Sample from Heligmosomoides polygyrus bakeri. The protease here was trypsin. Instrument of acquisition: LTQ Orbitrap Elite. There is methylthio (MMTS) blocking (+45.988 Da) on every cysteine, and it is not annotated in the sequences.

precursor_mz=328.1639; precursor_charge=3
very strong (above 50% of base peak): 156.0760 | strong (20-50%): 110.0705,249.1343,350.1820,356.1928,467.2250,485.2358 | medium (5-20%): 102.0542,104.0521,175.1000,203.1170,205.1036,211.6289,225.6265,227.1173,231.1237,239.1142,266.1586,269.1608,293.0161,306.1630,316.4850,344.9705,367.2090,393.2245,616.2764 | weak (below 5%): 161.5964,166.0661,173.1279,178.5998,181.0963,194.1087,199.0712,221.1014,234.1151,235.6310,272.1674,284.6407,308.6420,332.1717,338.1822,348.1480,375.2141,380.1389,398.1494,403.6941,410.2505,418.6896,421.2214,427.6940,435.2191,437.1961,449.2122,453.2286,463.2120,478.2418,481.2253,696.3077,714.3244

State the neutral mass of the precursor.
Subtract 1.00728 from the m/z and multiply the result by 3: 981.470 Da.

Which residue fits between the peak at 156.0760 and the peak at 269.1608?
A gap of 113.0848 fits leucine or isoleucine (L/I), residue mass 113.0841.

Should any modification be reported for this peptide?
The answer is no.

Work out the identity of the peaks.
y1+ +H = 156.0760, y2+ +L = 269.1608, y3+ +S = 356.1928, y3++ = 178.5998, y4+ +E = 485.2358, y5+ +M = 616.2764, y5++ = 308.6420, y7++ +HT = 427.6940, b2+ +KH = 266.1586, b3+ +T = 367.2090, b6+ +MES = 714.3244, y3-H2O+ = 338.1822, y4-H2O+ = 467.2250, y4-H2O++ = 234.1151, y7-H2O++ = 418.6896, b2-NH3+ = 249.1343, b3-NH3+ = 350.1820, b3-H2O++ = 175.1000, b4-NH3+ = 481.2253, b6-H2O+ = 696.3077, internal HT-H2O = 221.1014, internal HT = 239.1142, immonium E = 102.0542, immonium M = 104.0521, immonium H = 110.0705

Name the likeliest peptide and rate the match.
KHTMESLH
Conf.: 99%
Other possibilities: none

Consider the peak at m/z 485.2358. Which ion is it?
The peak at m/z 485.2358 is y4+: the last 4 residues (ESLH), charge 1+.

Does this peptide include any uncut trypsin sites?
Yes: after K1 (1 in all).

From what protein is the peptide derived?
GLOBIN domain-containing protein (HPBE_LOCUS26522, A0A183GV03), residues 26 to 33 (other genes whose proteins hold it: 1).

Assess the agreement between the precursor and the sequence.
Calculated m/z: 328.1640; error: -0.3 ppm.